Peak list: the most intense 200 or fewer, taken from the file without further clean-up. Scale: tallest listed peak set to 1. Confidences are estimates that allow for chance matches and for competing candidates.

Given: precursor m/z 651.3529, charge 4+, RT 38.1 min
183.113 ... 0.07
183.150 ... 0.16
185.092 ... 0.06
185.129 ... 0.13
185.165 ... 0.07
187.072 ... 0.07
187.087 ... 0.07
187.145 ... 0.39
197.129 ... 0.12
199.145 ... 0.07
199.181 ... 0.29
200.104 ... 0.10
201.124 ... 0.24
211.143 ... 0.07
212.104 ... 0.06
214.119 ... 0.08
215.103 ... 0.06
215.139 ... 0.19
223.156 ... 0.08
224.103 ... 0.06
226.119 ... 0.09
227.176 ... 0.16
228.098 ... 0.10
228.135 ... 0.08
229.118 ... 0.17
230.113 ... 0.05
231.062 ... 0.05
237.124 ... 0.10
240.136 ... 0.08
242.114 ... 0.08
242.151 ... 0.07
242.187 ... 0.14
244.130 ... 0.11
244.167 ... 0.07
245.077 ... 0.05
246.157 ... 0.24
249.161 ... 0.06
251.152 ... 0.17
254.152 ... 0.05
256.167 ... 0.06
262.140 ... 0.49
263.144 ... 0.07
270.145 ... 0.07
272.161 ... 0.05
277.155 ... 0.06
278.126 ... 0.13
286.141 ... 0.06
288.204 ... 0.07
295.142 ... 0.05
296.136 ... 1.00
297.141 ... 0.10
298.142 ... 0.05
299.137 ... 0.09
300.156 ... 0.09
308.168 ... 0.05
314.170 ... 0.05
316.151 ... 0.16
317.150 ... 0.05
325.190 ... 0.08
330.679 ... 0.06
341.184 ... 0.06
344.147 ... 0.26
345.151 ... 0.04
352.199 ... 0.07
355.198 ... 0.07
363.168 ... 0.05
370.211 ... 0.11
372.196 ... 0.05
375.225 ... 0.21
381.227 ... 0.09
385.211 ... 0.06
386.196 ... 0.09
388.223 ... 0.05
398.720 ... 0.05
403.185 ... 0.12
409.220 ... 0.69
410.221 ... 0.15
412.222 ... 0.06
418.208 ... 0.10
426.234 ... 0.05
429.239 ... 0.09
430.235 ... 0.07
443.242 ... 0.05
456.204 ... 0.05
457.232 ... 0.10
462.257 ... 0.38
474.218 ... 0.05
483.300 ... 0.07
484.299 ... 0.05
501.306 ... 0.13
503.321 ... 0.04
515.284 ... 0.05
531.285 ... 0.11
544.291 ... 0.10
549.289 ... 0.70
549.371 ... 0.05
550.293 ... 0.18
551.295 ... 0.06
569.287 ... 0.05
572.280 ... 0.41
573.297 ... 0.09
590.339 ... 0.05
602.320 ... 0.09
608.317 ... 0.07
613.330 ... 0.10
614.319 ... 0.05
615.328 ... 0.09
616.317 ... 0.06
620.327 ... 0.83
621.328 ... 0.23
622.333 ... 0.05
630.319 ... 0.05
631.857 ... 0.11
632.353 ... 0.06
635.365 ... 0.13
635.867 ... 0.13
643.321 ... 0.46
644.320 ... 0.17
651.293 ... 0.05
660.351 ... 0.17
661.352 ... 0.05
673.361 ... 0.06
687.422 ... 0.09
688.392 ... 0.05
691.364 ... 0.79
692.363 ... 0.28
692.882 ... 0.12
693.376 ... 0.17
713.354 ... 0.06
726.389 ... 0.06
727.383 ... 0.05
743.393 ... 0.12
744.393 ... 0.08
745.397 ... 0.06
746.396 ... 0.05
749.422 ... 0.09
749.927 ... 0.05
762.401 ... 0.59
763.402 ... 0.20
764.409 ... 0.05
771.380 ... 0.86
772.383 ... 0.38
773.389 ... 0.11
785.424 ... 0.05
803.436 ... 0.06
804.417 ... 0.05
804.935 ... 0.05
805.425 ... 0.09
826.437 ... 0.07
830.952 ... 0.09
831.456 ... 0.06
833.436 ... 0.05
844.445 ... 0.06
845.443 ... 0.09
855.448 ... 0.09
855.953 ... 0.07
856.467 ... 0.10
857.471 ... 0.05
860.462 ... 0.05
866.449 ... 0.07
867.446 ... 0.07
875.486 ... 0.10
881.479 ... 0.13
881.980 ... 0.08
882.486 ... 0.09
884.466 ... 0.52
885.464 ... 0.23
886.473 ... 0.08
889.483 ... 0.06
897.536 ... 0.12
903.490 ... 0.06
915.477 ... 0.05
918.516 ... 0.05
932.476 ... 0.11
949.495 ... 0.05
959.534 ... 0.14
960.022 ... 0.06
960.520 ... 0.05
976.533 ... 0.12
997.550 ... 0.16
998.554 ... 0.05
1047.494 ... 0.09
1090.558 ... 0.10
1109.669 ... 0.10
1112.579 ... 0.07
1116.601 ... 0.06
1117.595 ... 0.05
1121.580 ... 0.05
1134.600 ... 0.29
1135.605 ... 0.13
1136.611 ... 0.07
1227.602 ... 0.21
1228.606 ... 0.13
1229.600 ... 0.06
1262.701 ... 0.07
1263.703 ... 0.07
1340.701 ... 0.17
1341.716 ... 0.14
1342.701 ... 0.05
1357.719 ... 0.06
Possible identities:
1. SAHIYAQIIDDIKGTTLAAASSLDK: 99%
Mods: none
Monoisotopic mass: 2601.3650 Da
Mass error: +6.7 ppm
Bond coverage: 20 of 24
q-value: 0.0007
Termini: one end was not made by the enzyme
Order not fixed by the main ion series: S1-H3, G14-T15, D24-K25
Explained peaks:
262.140 → y(2)
375.225 → y(3)
462.257 → y(4)
549.289 → y(5)
620.327 → y(6)
691.364 → y(7)
762.401 → y(8)
875.486 → y(9)
976.533 → y(10)
1134.600 → y(12)
1262.701 → y(13)
631.857 → y(13)++
688.392 → y(14)++
296.136 → b(3)
409.220 → b(4)
572.280 → b(5)
643.321 → b(6)
771.380 → b(7)
386.196 → b(7)++
884.466 → b(8)
997.550 → b(9)
1112.579 → b(10)
1227.602 → b(11)
743.393 → b(22)+++
244.130 → y(2)-H2O
602.320 → y(6)-H2O
429.239 → y(9)-H2O++
1116.601 → y(12)-H2O
278.126 → b(3)-H2O
866.449 → b(8)-H2O
867.446 → b(8)-NH3
726.389 → b(13)-NH3++
855.448 → b(16)-H2O++
381.227 → a(4)
544.291 → a(5)
615.328 → a(6)
856.467 → a(8)
183.113 → internal-SL-H2O
185.129 → internal-LA
187.145 → internal-TL-CO
197.129 → internal-TL-H2O
199.181 → internal-II-CO
200.104 → internal-AQ
201.124 → internal-SL
212.104 → internal-AAS-H2O
214.119 → internal-AAA
215.139 → internal-TL
223.156 → internal-HI-CO
227.176 → internal-II
229.118 → internal-ID
230.113 → internal-AAS
231.062 → internal-DD
242.151 → internal-QI
242.187 → internal-IK
249.161 → internal-IY-CO
251.152 → internal-HI
256.167 → internal-LAA
277.155 → internal-IY
298.142 → internal-SLD-H2O
316.151 → internal-SLD
344.147 → internal-IDD
363.168 → internal-YAQ
388.223 → internal-KGTT
403.185 → internal-SSLD
457.232 → internal-IIDD
263.144 → y(2) iso1
297.141 → b(3) iso1
345.151 → internal-IDD iso1
410.221 → b(4) iso1
550.293 → y(5) iso1
551.295 → y(5) iso2
621.328 → y(6) iso1
622.333 → y(6) iso2
632.353 → y(13)++ iso1
644.320 → b(6) iso1
692.363 → y(7) iso1
763.402 → y(8) iso1
764.409 → y(8) iso2
772.383 → b(7) iso1
773.389 → b(7) iso2
855.953 → b(16)-H2O++ iso1
857.471 → a(8) iso1
885.464 → b(8) iso1
886.473 → b(8) iso2
998.554 → b(9) iso1
1117.595 → y(12)-H2O iso1
1135.605 → y(12) iso1
1136.611 → y(12) iso2
1228.606 → b(11) iso1
1229.600 → b(11) iso2
1263.703 → y(13) iso1

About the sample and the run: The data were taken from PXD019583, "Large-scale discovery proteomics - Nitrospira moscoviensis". The sample was prepared from Nitrospira moscoviensis. Sample conditions: strain: M-1; genome: NZ_CP011801.1; material: cells; medium: NOB mineral salts medium with nitrite; setting: membrane bioreactor, steady state; extract: membrane protein fraction (DDM solubilised). Digestion: trypsin. Mass spectrometer: Q Exactive.